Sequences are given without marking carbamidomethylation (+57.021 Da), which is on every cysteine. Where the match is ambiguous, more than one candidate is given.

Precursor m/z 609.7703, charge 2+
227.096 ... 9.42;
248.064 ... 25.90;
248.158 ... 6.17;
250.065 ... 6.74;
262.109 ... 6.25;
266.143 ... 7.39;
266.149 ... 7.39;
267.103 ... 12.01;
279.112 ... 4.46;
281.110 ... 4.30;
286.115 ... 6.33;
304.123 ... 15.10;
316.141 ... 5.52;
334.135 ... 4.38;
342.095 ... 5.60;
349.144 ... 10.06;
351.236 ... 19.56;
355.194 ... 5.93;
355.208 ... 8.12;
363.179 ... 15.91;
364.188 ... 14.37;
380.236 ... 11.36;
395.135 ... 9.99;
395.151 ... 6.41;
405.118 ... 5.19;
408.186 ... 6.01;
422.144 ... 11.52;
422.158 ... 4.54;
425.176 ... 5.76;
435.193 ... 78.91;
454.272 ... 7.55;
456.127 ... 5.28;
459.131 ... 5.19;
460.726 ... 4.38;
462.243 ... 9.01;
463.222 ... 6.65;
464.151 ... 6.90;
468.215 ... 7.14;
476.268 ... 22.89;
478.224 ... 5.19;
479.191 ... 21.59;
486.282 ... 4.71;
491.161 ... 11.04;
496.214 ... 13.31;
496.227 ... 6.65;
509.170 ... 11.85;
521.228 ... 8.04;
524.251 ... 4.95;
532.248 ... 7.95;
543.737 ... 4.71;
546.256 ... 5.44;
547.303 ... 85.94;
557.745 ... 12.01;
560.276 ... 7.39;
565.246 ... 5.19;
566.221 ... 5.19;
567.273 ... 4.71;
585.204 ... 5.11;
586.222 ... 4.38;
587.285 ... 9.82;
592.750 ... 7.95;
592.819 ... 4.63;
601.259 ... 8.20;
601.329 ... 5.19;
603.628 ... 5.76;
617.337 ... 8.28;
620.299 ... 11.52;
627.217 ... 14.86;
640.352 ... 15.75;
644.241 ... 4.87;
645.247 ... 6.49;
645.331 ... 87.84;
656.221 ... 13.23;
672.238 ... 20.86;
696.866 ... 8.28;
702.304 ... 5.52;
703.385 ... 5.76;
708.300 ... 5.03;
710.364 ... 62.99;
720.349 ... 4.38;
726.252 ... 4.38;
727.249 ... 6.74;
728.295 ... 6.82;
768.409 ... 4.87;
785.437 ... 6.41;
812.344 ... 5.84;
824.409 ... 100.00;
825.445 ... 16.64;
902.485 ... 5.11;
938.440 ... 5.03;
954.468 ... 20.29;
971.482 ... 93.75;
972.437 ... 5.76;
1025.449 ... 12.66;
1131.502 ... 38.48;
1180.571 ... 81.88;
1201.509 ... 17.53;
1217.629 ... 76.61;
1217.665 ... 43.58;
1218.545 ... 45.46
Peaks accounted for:
m/z 248.158: y2 +TK
m/z 476.268: y4 +LD
m/z 547.303: y5 +A
m/z 710.364: y6 +Y
m/z 824.409: y7 +N
m/z 971.482: y8 +F
m/z 1131.502: y9 +C
m/z 248.064: b2 +SC
m/z 395.135: b3 +F
m/z 672.238: b5 +NY
m/z 557.745: y9-NH3(2+)
m/z 491.161: b4-H2O
m/z 726.252: b6-NH3
m/z 644.241: a5
m/z 601.259: prec-NH3(2+)
m/z 422.144: CFN internal
m/z 425.176: FNY internal
m/z 496.214: FNYA internal
m/z 585.204: CFNY internal
Possible sequences:
1. SCFNYALDTK | very high, 99%
PTMs: only the fixed ones | Share of listed intensity explained: 35% | Bonds covered: 7 of 9 | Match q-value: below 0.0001 | Precursor neutral mass: 1217.526 Da

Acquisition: The digesting enzyme was trypsin.